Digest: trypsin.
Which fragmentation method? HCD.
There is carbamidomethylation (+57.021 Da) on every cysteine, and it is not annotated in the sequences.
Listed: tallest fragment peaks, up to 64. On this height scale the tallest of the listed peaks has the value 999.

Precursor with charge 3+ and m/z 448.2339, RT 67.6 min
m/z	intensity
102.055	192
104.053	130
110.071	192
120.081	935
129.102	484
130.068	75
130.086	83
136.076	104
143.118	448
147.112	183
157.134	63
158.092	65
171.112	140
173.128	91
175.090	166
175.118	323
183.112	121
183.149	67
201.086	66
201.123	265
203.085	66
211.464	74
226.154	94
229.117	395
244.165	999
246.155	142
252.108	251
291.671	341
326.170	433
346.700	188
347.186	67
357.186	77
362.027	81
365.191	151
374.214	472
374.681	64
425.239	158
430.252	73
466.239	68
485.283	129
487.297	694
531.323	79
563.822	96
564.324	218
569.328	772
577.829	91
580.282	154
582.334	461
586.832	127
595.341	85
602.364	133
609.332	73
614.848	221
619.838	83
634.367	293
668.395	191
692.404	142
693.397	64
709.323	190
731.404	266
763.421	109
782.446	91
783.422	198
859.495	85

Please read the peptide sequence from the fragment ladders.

The precursor ion at m/z 448.2339 carries charge 3+, so its neutral mass is 1341.680 Da.

The y series goes from the C-terminus, and its starting value is water plus a proton (19.018):
y1 175.118: +156.100 = R
y2 246.155: +71.037 = A
y3 374.214: +128.059 = Q
y4 487.297: +113.083 = L/I
y5 634.367: +147.070 = F
What is left from the last y ion to MH+: 708.32 = a gap, left open

The b series goes from the N-terminus, and its starting value is a proton (1.007):
b2 252.108: +251.101 = maybe H + N; order not shown
b3 365.191: +113.083 = L/I
b4 466.239: +101.048 = T
b5 580.282: +114.043 = N
b6 709.323: +129.041 = E

These steps get as far as {251.101}LTNEFLQAR, leaving the gaps open. Leu and Ile weigh the same, so both are written L.

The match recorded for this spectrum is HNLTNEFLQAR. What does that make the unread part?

HN weighs 251.102, for the gap of 251.101.
Calculated mass 1341.679 Da; observed 1341.680 Da.

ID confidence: very strong, 99%
Fragment annotation: E immonium = 102.055; H immonium = 110.071; F immonium = 120.081; y1-NH3 = 158.092; y1 = 175.118; y2 = 246.155; b2 = 252.108; y3-NH3 = 357.186; b3 = 365.191; y3 = 374.214; b4 = 466.239; y4 = 487.297; b5 = 580.282; y5 = 634.367; b6 = 709.323